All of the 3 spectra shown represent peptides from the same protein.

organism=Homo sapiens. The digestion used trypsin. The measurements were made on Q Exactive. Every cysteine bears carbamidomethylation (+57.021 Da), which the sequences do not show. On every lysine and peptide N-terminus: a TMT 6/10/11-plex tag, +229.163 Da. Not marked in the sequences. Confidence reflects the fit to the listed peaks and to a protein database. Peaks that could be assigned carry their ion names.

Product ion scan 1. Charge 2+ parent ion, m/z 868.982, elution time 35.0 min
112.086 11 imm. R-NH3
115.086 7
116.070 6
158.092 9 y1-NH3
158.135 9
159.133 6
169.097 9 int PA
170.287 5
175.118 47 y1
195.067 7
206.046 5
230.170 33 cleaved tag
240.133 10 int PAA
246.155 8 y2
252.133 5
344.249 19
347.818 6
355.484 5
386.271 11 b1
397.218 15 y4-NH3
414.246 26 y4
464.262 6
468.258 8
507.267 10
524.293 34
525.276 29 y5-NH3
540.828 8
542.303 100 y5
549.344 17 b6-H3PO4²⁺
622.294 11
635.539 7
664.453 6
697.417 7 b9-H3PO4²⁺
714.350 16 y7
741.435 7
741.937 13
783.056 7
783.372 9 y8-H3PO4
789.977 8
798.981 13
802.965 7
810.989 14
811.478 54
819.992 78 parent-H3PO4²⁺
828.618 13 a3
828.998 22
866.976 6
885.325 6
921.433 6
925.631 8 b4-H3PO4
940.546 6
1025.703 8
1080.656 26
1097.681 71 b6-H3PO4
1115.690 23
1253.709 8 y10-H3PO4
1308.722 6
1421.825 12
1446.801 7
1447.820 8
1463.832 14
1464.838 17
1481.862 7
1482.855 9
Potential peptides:
  RKLS(ph)GDQPAAR (prob. 0.99)

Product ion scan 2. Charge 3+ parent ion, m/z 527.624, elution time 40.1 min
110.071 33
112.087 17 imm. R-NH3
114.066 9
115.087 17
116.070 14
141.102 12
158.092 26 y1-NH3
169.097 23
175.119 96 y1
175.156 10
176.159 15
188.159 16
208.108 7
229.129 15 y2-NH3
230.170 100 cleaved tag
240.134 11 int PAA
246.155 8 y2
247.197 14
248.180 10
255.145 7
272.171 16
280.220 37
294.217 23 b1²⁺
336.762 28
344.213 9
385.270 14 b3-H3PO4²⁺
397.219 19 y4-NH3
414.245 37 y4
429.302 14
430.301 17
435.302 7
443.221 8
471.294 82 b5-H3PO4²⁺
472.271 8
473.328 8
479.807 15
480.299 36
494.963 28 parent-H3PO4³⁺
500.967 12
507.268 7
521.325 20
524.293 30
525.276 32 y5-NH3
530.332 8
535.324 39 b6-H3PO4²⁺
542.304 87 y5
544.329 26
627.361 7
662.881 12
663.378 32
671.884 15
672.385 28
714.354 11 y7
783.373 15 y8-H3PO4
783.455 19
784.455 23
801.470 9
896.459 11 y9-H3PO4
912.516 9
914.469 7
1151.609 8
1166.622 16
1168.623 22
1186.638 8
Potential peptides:
  KLS(ph)GDQPAAR (prob. 0.99)

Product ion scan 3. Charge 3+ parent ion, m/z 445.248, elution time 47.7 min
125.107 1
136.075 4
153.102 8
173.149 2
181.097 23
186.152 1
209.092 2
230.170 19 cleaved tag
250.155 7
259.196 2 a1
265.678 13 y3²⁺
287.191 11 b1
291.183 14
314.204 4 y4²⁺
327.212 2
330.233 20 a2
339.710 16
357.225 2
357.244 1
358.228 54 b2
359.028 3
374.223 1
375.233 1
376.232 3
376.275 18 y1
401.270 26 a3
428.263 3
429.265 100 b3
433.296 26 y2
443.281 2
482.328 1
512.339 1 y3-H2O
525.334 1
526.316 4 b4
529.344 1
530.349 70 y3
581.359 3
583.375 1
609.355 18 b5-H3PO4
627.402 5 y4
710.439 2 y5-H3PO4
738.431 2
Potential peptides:
  GAAPT(ph)PPGK (prob. 0.99)

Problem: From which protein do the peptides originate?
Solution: Treacle protein (TCOF1, Q13428).

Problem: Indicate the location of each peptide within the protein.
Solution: GAAPTPPGK (910-918), RKLSGDQPAAR (1347-1357), KLSGDQPAAR (1348-1357).

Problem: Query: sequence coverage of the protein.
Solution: A total of 20 of 1488 residues (1%).